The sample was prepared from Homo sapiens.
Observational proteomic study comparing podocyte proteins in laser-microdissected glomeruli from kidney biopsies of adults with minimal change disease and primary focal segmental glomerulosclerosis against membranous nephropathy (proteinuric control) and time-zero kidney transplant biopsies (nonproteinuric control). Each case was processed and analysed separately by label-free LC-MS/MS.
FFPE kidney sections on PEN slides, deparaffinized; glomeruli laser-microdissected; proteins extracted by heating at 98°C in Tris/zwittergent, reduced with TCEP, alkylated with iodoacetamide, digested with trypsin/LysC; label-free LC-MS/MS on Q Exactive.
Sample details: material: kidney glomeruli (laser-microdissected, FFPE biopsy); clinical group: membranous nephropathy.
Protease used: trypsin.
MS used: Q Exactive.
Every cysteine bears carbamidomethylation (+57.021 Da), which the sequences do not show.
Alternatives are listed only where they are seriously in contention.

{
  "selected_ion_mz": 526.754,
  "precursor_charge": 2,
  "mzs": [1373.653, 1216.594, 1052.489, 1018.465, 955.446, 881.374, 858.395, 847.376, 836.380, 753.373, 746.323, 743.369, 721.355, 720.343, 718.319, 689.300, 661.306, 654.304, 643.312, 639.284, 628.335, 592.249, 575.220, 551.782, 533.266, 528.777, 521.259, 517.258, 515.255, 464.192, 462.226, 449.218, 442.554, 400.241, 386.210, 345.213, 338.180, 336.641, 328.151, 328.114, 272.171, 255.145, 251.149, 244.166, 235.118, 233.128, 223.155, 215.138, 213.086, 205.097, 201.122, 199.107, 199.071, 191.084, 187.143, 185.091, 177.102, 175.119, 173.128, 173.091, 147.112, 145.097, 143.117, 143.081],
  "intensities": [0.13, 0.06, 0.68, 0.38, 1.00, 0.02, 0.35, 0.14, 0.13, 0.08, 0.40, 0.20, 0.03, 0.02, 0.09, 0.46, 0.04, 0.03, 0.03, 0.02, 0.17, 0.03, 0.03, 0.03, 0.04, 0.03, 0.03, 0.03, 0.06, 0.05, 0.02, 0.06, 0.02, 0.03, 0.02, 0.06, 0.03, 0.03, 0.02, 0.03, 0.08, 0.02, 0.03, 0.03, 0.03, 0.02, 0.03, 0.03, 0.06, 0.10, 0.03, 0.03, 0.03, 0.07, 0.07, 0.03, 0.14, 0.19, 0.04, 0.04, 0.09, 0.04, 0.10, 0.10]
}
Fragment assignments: 175.119 (y1), 272.171 (y2), 386.210 (y3), 515.255 (y4), 628.335 (y5), 743.369 (y6), 858.395 (y7), 955.446 (y8), 255.145 (y2-NH3), 177.102 (b2-H2O), 328.114 (int PDD)
Peptide matches:
- PPDDIENPR (0.99)
Formula: C44H69N13O17
Monoisotopic mass: 1051.4934 Da
Share of listed intensity explained: 35%
Protein match: Integrin beta-1 (ITGB1, P05556)
Taxon: Homo sapiens
Measured neutral mass: 1051.493 Da
Cleavage: one end was not made by the enzyme